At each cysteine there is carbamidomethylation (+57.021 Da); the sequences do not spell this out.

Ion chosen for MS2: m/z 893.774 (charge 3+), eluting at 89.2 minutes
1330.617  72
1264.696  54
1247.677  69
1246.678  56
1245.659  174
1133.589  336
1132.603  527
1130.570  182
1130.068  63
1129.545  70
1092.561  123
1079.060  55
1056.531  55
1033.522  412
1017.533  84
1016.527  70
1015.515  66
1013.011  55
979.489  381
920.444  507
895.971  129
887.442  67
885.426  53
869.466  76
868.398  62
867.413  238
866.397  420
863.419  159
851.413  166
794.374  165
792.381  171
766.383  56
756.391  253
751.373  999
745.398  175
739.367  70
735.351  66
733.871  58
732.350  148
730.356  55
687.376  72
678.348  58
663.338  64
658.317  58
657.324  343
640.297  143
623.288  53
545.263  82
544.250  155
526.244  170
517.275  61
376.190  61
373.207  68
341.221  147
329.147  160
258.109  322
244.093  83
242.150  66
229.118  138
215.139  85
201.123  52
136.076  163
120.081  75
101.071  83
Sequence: ADAYFSPIHSQLEQLLDPSSFTGR
Match confidence: 90%
Mods: none | Formula: C120H179N31O39 | Calculated monoisotopic mass: 2678.2976 Da | Share of listed intensity explained: 36% | Backbone bonds with an ion: 11 of 23 | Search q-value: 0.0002 | Taxon: Rattus norvegicus | Stretches of unproven order: A1-A3, P7-S10, Q11-L12, P18-R24
Matched peaks: 751.373 -> y_7; 866.397 -> y_8; 979.489 -> y_9; 657.324 -> b_12-NH3(2+); 258.109 -> b_3; 794.374 -> b_14(2+); 136.076 -> imm. Y; 1092.561 -> y_10; 101.071 -> imm. Q; 545.263 -> b_10(2+); 120.081 -> imm. F; 1330.617 -> b_12; 1130.068 -> y_20(2+); 376.190 -> y_7(2+); 1056.531 -> y_19(2+); 1013.011 -> y_18(2+); 730.356 -> b_13(2+)

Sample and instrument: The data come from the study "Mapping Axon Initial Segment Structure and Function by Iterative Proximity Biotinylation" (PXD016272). Sample source (organism): Rattus norvegicus. Proteolysis was carried out with trypsin. MS/MS fragmentation: HCD.